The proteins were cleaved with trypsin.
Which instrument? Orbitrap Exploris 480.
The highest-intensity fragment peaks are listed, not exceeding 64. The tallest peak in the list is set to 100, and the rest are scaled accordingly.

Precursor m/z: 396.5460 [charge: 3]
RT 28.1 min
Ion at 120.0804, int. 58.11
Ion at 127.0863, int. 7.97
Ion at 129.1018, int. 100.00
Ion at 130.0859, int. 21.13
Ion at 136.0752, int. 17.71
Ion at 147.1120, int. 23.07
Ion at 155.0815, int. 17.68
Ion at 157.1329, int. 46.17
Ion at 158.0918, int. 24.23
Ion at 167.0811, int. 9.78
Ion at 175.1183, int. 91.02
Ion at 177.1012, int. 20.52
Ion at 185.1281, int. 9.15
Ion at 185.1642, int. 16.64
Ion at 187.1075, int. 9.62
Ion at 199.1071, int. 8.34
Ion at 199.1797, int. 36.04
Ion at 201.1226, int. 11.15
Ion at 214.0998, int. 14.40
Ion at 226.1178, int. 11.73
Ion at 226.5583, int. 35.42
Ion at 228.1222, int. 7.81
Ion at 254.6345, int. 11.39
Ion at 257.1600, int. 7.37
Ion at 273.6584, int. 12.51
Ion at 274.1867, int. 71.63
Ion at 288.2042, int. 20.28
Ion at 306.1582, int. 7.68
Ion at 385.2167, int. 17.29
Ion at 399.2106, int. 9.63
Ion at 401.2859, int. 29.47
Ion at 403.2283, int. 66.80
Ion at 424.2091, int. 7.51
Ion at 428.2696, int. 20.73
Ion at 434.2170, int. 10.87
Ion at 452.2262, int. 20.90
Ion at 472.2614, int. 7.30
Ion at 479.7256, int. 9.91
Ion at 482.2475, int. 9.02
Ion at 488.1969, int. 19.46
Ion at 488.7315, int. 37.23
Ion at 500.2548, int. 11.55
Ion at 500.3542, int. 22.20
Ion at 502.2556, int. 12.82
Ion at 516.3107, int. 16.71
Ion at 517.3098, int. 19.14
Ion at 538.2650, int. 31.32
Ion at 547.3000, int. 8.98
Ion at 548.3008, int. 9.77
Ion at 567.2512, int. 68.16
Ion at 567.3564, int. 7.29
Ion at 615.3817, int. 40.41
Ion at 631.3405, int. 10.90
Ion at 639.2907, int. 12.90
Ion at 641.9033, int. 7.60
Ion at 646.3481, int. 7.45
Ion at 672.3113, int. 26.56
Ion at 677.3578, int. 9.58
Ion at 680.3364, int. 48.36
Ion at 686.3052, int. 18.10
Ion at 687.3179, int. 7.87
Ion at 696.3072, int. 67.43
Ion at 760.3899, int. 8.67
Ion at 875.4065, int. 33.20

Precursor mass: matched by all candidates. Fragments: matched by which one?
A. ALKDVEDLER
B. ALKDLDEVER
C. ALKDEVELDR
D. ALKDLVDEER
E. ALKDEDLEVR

The answer is E, ALKDEDLEVR. b and y ion matches: 5 for A, 6 for B, 7 for C, 5 for D and 9 for E.

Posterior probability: 99%
Fragment assignments: 175.1183 is y1, 274.1867 is y2, 403.2283 is y3, 157.1329 is a2, 875.4065 is y7, 672.3113 is b6, 158.0918 is y1-NH3, 488.1969 is int. KDED, 385.2167 is y3-H2O, 516.3107 is y4, 502.2556 is y8^2+, 631.3405 is y5, 185.1281 is b2, 257.1600 is y2-NH3